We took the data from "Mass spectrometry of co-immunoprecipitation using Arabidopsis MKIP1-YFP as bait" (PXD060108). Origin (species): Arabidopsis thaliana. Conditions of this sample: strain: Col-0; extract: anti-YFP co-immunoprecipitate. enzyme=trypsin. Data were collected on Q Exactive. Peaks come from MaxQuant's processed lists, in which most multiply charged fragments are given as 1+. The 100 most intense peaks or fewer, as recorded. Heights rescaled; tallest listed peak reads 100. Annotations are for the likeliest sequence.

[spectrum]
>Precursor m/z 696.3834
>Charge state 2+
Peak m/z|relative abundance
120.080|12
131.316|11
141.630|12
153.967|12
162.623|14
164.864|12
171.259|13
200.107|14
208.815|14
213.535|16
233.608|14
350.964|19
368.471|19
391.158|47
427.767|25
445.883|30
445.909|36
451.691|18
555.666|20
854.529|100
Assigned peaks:
- 854.529: y8
- 427.767: y8++
- 391.158: b3 +FDQ
- 120.080: immonium F
Likeliest peptide: FDQFPLSPLSLK
Match confidence: 60%
Other possibilities: none
Neutral mass: 1390.752 Da